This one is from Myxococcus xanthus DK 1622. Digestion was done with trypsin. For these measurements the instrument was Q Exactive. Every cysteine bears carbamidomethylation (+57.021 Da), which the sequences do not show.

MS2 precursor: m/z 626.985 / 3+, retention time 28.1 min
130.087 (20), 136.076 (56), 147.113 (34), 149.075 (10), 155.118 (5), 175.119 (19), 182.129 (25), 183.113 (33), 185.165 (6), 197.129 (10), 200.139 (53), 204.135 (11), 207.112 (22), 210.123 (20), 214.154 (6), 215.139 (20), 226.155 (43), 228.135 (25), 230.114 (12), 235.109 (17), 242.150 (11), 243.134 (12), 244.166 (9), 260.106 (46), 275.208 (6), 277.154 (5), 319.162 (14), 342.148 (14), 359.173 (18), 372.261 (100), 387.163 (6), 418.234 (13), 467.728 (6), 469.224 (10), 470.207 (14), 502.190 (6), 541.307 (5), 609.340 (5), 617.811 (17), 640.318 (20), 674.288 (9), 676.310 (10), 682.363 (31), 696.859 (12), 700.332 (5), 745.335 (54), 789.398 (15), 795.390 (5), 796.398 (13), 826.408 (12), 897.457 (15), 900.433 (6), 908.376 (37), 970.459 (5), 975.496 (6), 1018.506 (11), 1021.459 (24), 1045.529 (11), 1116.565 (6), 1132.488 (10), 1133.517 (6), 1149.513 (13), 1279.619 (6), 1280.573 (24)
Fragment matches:
y(1) 147.11
y(2) 275.21
y(3) 372.26
y(9) 1045.53
y(10) 1116.57
y(11) 1279.62
y(11) 2+ 640.32
y(12) 2+ 696.86
y(14) 2+ 826.41
b(2) 228.14
b(3) 359.17
y(1)-NH3 130.09
b(2)-H2O 210.12
b(3)-NH3 342.15
b(4)-H2O 469.22
b(4)-NH3 470.21
b(13)-H2O 2+ 745.34
a(2) 200.14
int(YA-CO) 207.11
int(QI-CO) 214.15
int(PK) 226.16
int(YA) 235.11
int(QI) 242.15
int(MQ) 260.11
int(IY) 277.15
int(N[Deamidated]RD) 387.16
int(N[Deamidated]RDD) 502.19
imm. Y 136.08
Candidates:
- QVMQIYAATN[Deamidated]RDDPKK | 0.85
- other | 0.15
Mods: deamidation on N10; Elemental formula: C80H131N23O27S; Monoisotopic mass: 1877.9305 Da; Cleavages seen: 9 of 15; Protein's organism: Myxococcus xanthus; Stretches of unproven order: Q1-V2, A8-D13